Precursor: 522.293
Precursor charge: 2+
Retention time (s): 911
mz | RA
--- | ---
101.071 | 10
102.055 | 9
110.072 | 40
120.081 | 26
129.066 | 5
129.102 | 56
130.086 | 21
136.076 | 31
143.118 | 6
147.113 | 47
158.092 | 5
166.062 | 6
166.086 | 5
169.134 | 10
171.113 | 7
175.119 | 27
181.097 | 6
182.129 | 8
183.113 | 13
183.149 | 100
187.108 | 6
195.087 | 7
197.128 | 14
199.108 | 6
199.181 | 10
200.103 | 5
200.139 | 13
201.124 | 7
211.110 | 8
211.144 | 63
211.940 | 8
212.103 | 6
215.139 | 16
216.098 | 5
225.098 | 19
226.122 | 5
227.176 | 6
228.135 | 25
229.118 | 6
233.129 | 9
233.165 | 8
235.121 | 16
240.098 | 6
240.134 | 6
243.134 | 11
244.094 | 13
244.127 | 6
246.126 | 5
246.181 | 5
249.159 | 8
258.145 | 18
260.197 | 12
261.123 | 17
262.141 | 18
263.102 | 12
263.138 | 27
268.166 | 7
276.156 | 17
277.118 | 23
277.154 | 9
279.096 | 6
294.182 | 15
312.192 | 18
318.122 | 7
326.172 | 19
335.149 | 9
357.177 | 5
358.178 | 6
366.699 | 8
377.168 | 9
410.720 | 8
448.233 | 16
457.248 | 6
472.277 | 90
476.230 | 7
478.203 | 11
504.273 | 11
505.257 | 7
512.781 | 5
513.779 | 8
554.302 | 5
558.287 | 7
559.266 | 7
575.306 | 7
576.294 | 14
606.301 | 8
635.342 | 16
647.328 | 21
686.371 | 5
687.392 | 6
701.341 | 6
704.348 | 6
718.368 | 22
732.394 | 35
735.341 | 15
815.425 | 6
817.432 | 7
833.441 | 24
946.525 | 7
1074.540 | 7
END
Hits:
1) PLTPYPVEK, 99%
PTMs: none
Molecular formula: C50H78N10O14
Intensity explained: 44%
Bonds covered: 7 of 8
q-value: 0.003
Observed mass: 1042.571 Da
Specificity: one end was not made by the enzyme
Identified fragments: y1 = 147.113, y2 = 276.156, y4 = 472.277, y5 = 635.342, y6 = 732.394, y6^2 = 366.699, y7 = 833.441, y8 = 946.525, b2 = 211.144, b3 = 312.192, y1-18 = 129.102, y1-17 = 130.086, y2-18 = 258.145, y7-18 = 815.425, b3-18 = 294.182, b5-18 = 554.302, a2 = 183.149, prec-17^2 = 513.779, int PVE = 326.172, int PYP = 358.178, int PYPV = 457.248, E immonium = 102.055, Y immonium = 136.076

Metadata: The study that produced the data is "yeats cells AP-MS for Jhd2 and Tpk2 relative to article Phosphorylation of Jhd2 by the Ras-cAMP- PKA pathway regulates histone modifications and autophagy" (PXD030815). Sample from Saccharomyces cerevisiae. Experimental condition: material: affinity-purified protein complexes from cell lysate; medium: YPD rich medium; time: grown to OD600 1.0; extract: anti-FLAG or IgG bead affinity purification, on-bead trypsin digest. Digestion protease: trypsin. Instrument: Q Exactive HF, HCD.